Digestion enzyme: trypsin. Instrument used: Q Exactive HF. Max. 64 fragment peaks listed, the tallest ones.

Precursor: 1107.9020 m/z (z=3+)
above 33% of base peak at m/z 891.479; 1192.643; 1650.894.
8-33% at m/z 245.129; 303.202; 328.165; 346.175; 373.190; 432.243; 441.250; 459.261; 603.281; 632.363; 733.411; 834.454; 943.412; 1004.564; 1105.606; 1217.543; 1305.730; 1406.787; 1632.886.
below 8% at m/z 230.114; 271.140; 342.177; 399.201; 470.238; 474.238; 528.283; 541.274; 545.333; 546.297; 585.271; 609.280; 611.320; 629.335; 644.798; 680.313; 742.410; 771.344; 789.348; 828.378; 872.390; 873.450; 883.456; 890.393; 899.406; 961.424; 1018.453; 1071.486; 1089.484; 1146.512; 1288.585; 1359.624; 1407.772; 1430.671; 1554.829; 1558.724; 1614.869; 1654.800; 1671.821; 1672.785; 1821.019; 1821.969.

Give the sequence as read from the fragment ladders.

With m/z 1107.9020 and charge 3+, the precursor has a neutral mass of 3320.684 Da.

y series, read from the C-terminus, beginning at water plus a proton (19.018):
y 303.202: +284.184 = a gap that could be K + R
y 432.243: +129.041 = E
y 545.333: +113.090 = L/I
y 632.363: +87.030 = S
y 733.411: +101.048 = T
y 834.454: +101.043 = T
y 891.479: +57.025 = G
y 1004.564: +113.085 = L/I
y 1105.606: +101.042 = T
y 1192.643: +87.037 = S
y 1305.730: +113.087 = L/I
y 1406.787: +101.057 = T
y 1650.894: +244.107 = a gap that could be F + P, or L/I + M, or M(+15.99) + P
y 1821.019: +170.125 = a gap that could be A + V, or G + L/I
Gap from the last y ion to MH+: 1500.67 = a gap, not read here

Stepping through the b ions from the N-terminus, beginning from a proton (1.007):
b2 245.129: +244.122 = a gap that could be F + P, or L/I + M
b3 373.190: +128.061 = Q
b4 474.238: +101.048 = T
b5 603.281: +129.043 = E
b 789.348: +186.067 = a gap that could be W, or A + D, or E + G
b 890.393: +101.045 = T
b 961.424: +71.031 = A
b 1018.453: +57.029 = G
b 1089.484: +71.031 = A
b 1146.512: +57.028 = G
b 1217.543: +71.031 = A
b 1288.585: +71.042 = A
b 1359.624: +71.039 = A
b 1430.671: +71.047 = A
b 1558.724: +128.053 = a gap that could be Q, or A + G
b 1671.821: +113.097 = L/I

Joining the ladders at b 1430.671 and y 1821.019: 71.01 = A
Joining the ladders at b 1558.724 and y 1821.019: 57.04 = G

Combined: [244.122 Da]QTE[186.067 Da]TAGAGAAAAAGL[244.107 Da]TLSTLGTTSLE[284.184 Da]. These steps give only the mass of each gap. Leu and Ile weigh the same, so both are written L.

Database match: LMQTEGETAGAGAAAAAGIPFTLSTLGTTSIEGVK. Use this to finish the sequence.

Gap 244.122 -> LM (244.125)
Gap 186.067 -> GE (186.064)
Gap 244.107 -> PF (244.121)
Gap 284.184 -> GVK (284.185)
Calculated mass 3320.681 Da; observed 3320.684 Da.

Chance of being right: 0.99
Peaks accounted for:
230.114 → internal QT
245.129 → b2
271.140 → internal AGAA
303.202 → y3
328.165 → internal PFT-18
346.175 → internal PFT
373.190 → b3
432.243 → y4
459.261 → internal IPFT
474.238 → b4
545.333 → y5
546.297 → internal PFTLS
585.271 → b5-18
603.281 → b5
632.363 → y6
733.411 → y7
771.344 → b7-18
789.348 → b7
834.454 → y8
872.390 → b8-18
890.393 → b8
891.479 → y9
943.412 → b9-18
961.424 → b9
1004.564 → y10
1018.453 → b10
1071.486 → b11-18
1089.484 → b11
1105.606 → y11
1146.512 → b12
1192.643 → y12
1217.543 → b13
1288.585 → b14
1305.730 → y13
1359.624 → b15
1406.787 → y14
1430.671 → b16
1558.724 → b18
1632.886 → y16-18
1650.894 → y16
1654.800 → b19-17
1671.821 → b19
1821.019 → y18